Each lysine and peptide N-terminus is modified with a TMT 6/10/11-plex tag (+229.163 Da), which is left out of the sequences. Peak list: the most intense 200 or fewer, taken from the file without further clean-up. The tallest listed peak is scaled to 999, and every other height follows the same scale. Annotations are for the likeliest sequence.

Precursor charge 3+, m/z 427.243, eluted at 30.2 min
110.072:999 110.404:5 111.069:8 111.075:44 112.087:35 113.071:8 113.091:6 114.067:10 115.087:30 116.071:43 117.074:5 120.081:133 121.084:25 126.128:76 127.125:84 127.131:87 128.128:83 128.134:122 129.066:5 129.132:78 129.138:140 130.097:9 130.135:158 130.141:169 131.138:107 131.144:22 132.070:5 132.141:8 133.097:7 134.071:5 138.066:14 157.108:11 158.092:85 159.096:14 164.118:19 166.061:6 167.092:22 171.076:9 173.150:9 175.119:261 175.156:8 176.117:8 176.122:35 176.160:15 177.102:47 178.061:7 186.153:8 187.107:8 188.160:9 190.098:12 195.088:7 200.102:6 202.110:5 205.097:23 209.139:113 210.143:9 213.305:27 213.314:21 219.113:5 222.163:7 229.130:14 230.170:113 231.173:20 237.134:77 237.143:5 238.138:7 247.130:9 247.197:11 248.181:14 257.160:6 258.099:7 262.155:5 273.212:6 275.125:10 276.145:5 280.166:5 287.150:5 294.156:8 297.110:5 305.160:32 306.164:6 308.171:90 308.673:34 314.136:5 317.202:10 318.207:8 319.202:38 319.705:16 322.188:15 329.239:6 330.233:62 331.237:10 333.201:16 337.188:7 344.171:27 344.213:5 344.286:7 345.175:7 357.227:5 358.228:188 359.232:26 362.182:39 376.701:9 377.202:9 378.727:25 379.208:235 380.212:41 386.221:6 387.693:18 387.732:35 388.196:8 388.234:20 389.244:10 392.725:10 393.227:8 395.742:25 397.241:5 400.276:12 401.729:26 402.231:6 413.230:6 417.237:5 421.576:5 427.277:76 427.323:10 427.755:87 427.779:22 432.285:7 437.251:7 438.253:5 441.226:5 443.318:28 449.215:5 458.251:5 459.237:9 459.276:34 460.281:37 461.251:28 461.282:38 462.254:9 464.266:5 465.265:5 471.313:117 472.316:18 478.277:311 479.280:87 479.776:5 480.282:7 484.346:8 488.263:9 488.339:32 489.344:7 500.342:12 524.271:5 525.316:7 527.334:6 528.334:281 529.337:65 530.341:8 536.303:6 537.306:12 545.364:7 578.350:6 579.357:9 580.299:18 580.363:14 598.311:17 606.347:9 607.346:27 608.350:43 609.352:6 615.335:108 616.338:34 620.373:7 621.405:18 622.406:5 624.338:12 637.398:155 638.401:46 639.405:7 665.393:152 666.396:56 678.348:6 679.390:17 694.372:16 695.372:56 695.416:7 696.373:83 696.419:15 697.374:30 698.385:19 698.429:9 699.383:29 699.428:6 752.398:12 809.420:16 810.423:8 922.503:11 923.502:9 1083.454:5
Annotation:
mz,ion
175.119,y1 +R
322.188,y2 +F
379.208,y3 +G
478.277,y4 +V
615.335,y5 +H
308.171,y5^2
752.398,y6 +H
376.701,y6^2
809.420,y7 +G
922.503,y8 +L
358.228,b1 +Q
471.313,b2 +L
528.334,b3 +G
665.393,b4 +H
333.201,b4^2
401.729,b5^2 +H
479.776,b7^2 +VG
157.108,y1-18
158.092,y1-17
305.160,y2-17
362.182,y3-17
461.251,y4-17
598.311,y5-17
392.725,b5-18^2
330.233,a1
443.318,a2
500.342,a3
637.398,a4
167.092,internal-GH-28
177.102,internal-GF-28
195.088,internal-GH
205.097,internal-GF
209.139,internal-HV-28
237.134,internal-HV
247.130,internal-HH-28
275.125,internal-HH
294.156,internal-HVG
441.226,internal-HVGF
110.072,Imm-H
112.087,Imm-R-17
120.081,Imm-F
230.170,whole tag
126.128,tag reporter
127.125,tag reporter
127.131,tag reporter
128.128,tag reporter
128.134,tag reporter
129.132,tag reporter
129.138,tag reporter
130.135,tag reporter
130.141,tag reporter
131.138,tag reporter
131.144,tag reporter
111.075,Imm-H iso1
113.091,Imm-R-17 iso1
121.084,Imm-F iso1
132.141,tag reporter iso1
159.096,y1-17 iso1
176.122,y1 iso1
210.143,internal-HV-28 iso1
231.173,whole tag iso1
238.138,internal-HV iso1
306.164,y2-17 iso1
308.673,y5^2 iso1
331.237,a1 iso1
359.232,b1 iso1
380.212,y3 iso1
393.227,b5-18^2 iso1
402.231,b5^2 iso1
462.254,y4-17 iso1
472.316,b2 iso1
479.280,y4 iso1
480.282,y4 iso2
529.337,b3 iso1
530.341,b3 iso2
616.338,y5 iso1
638.401,a4 iso1
639.405,a4 iso2
666.396,b4 iso1
810.423,y7 iso1
923.502,y8 iso1
Likeliest peptide: QLGHHVGFR [almost certain, 99%]
Calculated mass: 1278.7148 Da | Matched intensity: 77% | Backbone bonds with an ion: 8 of 8 | Protein's organism: Equus caballus | Order not shown by the fragments: none

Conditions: Sample: Equus caballus. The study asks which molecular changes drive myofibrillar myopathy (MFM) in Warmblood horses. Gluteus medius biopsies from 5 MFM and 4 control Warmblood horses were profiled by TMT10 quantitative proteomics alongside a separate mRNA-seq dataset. Sample conditions: strain: Warmblood; material: gluteus medius muscle; mixed groups: myofibrillar myopathy and control horses in one TMT10 set; extract: RIPA buffer protein extract, tryptic peptides. Proteolysis: trypsin. The instrument was Q Exactive HF.